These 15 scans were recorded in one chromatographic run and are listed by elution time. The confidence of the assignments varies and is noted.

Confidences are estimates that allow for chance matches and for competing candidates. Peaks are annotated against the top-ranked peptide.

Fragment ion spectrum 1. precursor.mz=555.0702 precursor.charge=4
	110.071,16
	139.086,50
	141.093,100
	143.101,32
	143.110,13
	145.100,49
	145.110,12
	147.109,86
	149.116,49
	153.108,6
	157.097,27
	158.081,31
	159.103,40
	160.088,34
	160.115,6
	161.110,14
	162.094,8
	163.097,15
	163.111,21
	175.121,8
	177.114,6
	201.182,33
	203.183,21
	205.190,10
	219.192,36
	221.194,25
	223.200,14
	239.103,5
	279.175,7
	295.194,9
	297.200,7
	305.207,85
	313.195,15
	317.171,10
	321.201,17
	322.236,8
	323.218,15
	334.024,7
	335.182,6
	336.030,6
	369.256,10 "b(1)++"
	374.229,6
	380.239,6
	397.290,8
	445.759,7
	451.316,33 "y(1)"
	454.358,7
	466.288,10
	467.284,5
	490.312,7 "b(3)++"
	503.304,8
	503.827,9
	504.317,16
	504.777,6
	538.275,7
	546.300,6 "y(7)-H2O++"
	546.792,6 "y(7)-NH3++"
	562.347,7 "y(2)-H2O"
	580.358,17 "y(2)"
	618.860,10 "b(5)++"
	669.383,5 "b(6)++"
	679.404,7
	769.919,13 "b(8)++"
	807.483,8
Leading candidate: [iTRAQ8plex]-K[iTRAQ8plex]NQEQTSNVEK[iTRAQ8plex], probability 0.90
Precursor neutral mass: 2216.252 Da

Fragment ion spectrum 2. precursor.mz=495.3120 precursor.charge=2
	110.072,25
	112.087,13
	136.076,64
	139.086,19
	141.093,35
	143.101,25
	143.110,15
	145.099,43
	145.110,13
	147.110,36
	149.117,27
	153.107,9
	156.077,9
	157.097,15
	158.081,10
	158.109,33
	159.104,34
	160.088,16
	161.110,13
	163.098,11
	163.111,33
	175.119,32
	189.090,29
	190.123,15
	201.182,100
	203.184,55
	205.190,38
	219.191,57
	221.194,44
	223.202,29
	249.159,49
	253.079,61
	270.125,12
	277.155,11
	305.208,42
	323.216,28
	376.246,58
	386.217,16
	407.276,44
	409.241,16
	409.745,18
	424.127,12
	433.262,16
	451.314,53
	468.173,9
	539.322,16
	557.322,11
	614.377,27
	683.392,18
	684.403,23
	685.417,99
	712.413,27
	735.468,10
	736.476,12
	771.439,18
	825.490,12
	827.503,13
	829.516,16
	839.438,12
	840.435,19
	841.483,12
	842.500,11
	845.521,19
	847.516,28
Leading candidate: none found
Precursor neutral mass: 988.609 Da

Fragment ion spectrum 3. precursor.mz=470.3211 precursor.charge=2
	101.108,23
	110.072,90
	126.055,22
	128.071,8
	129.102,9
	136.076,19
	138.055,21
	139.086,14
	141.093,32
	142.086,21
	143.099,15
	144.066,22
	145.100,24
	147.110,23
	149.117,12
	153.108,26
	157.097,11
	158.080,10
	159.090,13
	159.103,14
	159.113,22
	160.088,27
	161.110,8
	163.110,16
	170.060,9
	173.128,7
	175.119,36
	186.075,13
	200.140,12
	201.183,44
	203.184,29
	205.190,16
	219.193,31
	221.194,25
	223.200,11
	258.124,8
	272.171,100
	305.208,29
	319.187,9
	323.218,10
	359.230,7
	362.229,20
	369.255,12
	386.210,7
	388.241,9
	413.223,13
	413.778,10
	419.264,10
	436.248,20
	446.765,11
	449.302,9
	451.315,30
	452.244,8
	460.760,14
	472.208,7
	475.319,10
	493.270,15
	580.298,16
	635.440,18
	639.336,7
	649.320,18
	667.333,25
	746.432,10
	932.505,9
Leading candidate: unassigned
Precursor neutral mass: 938.628 Da

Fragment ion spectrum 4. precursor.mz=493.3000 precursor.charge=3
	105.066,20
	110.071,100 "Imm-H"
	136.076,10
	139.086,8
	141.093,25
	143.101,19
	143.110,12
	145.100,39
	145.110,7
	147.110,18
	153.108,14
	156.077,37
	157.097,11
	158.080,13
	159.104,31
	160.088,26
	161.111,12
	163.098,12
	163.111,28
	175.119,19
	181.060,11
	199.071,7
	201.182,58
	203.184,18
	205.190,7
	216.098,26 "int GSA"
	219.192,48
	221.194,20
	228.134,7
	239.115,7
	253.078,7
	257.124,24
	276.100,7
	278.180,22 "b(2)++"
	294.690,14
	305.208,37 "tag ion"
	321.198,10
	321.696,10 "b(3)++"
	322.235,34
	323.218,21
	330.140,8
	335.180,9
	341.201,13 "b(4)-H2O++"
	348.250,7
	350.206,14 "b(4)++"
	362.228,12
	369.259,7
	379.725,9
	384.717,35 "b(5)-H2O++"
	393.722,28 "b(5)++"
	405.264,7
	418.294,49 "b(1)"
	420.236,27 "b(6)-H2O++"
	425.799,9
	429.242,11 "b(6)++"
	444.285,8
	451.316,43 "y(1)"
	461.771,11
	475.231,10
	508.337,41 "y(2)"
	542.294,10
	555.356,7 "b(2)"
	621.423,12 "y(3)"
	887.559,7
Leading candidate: [iTRAQ8plex]-IHSGSALGK[iTRAQ8plex], probability 0.95
Precursor neutral mass: 1476.878 Da

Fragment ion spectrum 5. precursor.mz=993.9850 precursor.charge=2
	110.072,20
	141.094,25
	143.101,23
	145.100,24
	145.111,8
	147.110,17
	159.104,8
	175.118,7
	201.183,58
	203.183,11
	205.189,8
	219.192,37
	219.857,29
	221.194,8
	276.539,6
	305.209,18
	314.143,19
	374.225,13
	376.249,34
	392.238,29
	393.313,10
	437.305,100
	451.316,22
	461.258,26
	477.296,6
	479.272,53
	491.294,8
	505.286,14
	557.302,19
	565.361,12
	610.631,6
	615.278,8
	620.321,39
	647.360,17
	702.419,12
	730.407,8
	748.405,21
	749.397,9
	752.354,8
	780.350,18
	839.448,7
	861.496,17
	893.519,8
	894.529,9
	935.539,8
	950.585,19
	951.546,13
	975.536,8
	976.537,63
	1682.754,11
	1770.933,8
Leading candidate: no reliable match
Precursor neutral mass: 1985.955 Da

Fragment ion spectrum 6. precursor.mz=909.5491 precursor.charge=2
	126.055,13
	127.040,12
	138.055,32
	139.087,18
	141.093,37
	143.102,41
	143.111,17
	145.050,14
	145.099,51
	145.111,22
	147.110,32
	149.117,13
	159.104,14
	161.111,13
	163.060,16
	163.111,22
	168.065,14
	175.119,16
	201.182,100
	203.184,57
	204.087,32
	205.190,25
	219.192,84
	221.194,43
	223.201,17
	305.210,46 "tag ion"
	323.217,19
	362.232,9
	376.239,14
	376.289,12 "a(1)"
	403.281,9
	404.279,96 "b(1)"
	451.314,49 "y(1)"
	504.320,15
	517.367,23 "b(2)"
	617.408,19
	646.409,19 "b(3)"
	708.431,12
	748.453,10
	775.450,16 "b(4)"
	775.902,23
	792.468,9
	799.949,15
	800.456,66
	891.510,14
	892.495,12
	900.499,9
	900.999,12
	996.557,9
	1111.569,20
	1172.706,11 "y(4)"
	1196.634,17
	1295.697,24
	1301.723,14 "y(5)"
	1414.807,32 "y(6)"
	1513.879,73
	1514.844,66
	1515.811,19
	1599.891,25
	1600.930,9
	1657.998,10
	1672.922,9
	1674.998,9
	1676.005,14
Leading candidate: [iTRAQ8plex]-VIEEC[Carbamidomethyl]K[iTRAQ8plex]K[iTRAQ8plex], probability 0.60
Precursor neutral mass: 1817.084 Da

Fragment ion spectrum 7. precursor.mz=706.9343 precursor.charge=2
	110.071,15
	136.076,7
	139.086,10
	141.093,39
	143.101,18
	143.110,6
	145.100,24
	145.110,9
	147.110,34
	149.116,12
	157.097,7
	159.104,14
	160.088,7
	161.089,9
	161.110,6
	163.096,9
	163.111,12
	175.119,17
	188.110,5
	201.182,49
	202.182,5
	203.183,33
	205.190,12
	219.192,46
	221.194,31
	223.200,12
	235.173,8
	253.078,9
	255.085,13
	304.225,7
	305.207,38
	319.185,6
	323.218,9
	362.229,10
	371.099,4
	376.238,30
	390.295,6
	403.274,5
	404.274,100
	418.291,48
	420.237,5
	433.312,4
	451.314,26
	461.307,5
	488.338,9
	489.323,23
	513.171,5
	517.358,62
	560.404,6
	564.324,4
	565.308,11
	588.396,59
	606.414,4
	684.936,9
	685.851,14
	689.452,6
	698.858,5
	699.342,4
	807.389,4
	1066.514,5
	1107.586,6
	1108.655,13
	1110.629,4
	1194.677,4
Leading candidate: no peptide assigned
Precursor neutral mass: 1411.854 Da

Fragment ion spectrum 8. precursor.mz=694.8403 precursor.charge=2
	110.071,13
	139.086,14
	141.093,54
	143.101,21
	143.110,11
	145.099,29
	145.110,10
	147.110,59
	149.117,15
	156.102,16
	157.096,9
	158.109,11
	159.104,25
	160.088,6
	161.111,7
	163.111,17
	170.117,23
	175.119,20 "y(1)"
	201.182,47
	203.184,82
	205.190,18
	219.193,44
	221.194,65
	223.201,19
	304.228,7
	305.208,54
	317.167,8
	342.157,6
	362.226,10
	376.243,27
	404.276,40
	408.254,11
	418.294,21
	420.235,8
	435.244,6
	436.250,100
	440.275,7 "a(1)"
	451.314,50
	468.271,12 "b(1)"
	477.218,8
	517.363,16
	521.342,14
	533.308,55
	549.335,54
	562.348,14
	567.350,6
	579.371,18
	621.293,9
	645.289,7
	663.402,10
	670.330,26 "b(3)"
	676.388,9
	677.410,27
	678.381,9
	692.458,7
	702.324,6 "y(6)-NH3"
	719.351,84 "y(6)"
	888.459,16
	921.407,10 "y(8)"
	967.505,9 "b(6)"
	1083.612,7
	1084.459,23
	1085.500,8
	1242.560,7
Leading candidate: [iTRAQ8plex]-YSDPLSC[Carbamidomethyl]SR, probability 0.45
Precursor neutral mass: 1387.666 Da

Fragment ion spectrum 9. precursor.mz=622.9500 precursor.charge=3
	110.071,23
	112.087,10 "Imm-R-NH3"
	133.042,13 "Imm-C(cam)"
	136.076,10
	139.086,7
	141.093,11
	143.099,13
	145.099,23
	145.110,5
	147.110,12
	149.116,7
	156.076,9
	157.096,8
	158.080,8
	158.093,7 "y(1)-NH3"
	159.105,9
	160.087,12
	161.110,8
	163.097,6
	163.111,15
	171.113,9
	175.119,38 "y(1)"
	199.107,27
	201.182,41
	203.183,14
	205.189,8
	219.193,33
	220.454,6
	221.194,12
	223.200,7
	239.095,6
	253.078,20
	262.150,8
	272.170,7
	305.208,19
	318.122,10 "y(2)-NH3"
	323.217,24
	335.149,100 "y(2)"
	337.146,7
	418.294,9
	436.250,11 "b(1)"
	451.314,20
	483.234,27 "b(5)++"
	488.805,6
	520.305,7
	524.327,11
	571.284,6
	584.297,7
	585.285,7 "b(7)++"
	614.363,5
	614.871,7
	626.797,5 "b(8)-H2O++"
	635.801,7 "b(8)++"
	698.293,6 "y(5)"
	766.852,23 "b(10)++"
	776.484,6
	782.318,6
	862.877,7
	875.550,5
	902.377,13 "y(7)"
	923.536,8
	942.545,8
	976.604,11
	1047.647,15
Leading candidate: [iTRAQ8plex]-MEREDGFTFDC[Carbamidomethyl]R, probability 0.85
Precursor neutral mass: 1865.828 Da

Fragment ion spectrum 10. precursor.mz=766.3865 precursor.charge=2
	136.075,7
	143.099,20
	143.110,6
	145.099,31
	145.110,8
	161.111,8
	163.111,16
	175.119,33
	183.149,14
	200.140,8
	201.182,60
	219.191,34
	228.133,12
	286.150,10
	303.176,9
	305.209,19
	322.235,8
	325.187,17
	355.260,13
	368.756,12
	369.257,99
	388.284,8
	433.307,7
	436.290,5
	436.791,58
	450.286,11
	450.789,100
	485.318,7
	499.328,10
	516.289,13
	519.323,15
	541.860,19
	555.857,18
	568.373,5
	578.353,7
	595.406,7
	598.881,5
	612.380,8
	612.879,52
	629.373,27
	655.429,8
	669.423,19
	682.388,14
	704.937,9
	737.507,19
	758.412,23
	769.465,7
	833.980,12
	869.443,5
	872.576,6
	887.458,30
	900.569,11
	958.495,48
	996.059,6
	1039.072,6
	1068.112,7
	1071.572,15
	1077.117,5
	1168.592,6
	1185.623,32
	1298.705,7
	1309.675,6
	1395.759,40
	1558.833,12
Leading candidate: no confident match
Precursor neutral mass: 1530.758 Da

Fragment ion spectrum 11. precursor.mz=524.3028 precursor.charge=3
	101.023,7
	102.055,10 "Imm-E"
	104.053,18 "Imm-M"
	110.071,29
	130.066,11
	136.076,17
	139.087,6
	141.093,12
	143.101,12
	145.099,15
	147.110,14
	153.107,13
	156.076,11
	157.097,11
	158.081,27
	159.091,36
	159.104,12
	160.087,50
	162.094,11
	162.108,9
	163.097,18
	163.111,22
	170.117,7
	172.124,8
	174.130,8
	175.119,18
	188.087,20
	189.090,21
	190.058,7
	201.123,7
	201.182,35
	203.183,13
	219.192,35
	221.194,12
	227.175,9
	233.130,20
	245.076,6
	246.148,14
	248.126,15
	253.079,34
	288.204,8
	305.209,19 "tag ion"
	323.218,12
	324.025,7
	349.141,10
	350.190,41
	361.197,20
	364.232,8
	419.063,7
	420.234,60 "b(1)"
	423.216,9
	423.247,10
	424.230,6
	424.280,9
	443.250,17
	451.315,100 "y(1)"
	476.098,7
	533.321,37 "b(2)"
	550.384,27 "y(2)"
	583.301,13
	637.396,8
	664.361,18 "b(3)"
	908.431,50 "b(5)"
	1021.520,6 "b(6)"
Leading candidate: [iTRAQ8plex]-DIMEDLVK[iTRAQ8plex], probability 0.85
Precursor neutral mass: 1569.887 Da

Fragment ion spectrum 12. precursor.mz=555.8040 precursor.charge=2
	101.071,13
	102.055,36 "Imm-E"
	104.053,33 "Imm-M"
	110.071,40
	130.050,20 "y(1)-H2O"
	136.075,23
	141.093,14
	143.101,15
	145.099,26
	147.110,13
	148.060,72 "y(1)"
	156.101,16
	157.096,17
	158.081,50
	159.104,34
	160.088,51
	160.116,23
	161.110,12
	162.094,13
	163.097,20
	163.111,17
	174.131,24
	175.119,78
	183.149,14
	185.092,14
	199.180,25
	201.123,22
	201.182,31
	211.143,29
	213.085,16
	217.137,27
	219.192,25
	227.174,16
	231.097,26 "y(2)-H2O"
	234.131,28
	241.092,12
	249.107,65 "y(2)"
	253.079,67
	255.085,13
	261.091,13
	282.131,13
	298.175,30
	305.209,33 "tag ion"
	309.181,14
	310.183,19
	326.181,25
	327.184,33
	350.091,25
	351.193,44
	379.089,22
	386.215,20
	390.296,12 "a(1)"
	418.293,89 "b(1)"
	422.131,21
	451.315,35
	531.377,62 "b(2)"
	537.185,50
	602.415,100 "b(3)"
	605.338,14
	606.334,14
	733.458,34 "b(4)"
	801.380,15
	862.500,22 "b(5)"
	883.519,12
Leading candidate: [iTRAQ8plex]-ILAMETE, probability 0.75
Precursor neutral mass: 1109.593 Da

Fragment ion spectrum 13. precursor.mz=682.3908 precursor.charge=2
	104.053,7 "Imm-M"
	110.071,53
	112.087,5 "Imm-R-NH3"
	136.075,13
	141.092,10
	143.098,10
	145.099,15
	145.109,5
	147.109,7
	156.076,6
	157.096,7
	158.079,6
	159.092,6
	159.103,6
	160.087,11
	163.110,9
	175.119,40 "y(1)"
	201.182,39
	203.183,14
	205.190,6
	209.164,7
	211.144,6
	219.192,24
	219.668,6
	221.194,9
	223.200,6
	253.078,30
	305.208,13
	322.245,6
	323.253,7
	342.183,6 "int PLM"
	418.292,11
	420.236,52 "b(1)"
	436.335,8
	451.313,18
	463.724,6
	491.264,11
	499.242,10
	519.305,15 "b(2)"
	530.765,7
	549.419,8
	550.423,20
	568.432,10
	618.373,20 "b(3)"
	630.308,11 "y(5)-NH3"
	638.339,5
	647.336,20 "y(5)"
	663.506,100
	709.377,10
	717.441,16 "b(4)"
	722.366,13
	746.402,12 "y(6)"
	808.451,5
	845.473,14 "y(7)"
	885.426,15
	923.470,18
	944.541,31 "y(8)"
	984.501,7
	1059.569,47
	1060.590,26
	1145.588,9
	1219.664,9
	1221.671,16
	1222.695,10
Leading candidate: [iTRAQ8plex]-DVVVPLMMR, probability 0.80
Precursor neutral mass: 1362.767 Da

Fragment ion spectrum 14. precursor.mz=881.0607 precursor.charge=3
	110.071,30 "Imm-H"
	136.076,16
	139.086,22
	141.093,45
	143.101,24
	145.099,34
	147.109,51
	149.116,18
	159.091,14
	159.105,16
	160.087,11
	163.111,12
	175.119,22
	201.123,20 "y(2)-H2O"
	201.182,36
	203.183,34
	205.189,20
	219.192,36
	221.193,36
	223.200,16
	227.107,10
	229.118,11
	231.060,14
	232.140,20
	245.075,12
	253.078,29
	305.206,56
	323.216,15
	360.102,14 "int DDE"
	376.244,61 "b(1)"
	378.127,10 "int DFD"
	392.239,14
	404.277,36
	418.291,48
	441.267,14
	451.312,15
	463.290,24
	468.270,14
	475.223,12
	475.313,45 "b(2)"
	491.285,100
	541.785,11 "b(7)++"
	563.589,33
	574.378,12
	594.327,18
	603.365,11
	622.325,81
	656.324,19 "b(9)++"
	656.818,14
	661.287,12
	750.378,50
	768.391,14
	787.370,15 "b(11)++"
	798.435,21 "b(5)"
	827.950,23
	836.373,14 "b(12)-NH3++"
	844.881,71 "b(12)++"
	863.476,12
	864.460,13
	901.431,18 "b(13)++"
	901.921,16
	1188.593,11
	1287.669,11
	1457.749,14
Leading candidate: [iTRAQ8plex]-AVHADFHNDFDDLFDDEDLS, probability 0.85
Precursor neutral mass: 2640.160 Da

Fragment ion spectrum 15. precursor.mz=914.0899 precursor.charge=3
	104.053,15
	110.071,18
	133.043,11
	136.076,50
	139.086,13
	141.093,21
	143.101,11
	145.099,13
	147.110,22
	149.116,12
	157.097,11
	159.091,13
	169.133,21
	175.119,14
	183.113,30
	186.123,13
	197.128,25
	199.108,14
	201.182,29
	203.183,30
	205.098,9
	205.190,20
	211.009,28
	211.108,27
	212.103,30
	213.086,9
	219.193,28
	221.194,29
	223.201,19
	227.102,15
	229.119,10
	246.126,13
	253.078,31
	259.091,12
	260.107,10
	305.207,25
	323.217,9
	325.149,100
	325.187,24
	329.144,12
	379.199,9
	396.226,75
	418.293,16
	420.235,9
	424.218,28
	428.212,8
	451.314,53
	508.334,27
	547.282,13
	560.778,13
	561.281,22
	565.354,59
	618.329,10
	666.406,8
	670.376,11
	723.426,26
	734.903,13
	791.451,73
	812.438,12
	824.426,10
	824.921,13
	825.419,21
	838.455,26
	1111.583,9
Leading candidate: not identified
Precursor neutral mass: 2739.248 Da

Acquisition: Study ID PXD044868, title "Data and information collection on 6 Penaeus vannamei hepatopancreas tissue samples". The specimen is from Penaeus vannamei. Recorded for this sample: material: hepatopancreas; treatment: white spot syndrome virus infection; time: 12 h post infection. The protease used was trypsin. The spectra were recorded on Q Exactive HF.